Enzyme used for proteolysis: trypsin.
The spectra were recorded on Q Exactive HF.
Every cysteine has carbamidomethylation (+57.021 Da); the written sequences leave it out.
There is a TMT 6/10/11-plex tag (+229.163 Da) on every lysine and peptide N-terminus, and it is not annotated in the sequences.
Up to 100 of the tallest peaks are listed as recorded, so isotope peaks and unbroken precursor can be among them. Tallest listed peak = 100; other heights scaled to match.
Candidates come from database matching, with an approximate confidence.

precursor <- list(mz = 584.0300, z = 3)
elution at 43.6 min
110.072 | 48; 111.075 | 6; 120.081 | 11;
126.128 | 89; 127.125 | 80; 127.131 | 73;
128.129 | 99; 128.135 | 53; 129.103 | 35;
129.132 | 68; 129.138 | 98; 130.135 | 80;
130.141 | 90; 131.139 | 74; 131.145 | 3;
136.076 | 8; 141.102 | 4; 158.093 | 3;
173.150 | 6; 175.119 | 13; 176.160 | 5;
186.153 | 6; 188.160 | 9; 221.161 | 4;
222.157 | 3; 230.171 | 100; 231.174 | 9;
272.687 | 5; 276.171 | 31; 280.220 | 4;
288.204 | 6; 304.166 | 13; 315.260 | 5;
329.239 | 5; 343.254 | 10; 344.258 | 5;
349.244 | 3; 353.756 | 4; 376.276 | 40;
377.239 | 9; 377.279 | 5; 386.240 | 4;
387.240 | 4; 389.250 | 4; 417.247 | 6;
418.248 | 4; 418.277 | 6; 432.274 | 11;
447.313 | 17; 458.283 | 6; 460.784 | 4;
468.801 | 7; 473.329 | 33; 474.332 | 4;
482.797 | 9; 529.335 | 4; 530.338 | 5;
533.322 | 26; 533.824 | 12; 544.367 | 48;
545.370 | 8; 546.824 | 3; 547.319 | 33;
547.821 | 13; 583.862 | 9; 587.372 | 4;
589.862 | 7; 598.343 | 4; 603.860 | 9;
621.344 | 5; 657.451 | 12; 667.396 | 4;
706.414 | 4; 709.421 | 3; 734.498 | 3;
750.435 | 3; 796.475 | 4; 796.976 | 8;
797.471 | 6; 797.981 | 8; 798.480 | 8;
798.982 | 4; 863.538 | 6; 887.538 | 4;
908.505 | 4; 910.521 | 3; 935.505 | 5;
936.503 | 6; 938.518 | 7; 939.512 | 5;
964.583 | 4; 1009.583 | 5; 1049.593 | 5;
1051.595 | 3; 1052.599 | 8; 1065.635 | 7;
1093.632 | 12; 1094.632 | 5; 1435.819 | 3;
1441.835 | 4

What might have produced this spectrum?
FKETELPAK
Estimated probability: 99%

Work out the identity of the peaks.
mz,ion
120.08,immonium F
126.13,tag reporter
127.13,tag reporter
127.13,tag reporter
128.13,tag reporter
128.14,tag reporter
129.13,tag reporter
129.14,tag reporter
130.14,tag reporter
130.14,tag reporter
131.14,tag reporter
131.15,tag reporter
230.17,whole tag
231.17,whole tag isotope
272.69,y3 2+
349.24,a1
376.28,y1
377.24,b1
377.28,y1 isotope
432.27,b3 2+
447.31,y2
482.80,b4 2+
544.37,y3
545.37,y3 isotope
547.32,b5 2+
547.82,b5 2+ isotope
603.86,b6 2+
657.45,y4
734.50,b2
863.54,b3
887.54,y6
964.58,b4
1065.64,a5
1093.63,b5
1094.63,b5 isotope

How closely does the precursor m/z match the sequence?
Theoretical m/z 584.0288; mass error +2.1 ppm.

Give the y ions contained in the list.
y1, y2, y3, y4 and y6.

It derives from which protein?
Plectin (Plec, Q9QXS1), residues 472 to 480.

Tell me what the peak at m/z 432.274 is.
m/z 432.274 = b3 2+; the first 3 residues (FKE), charge 2+.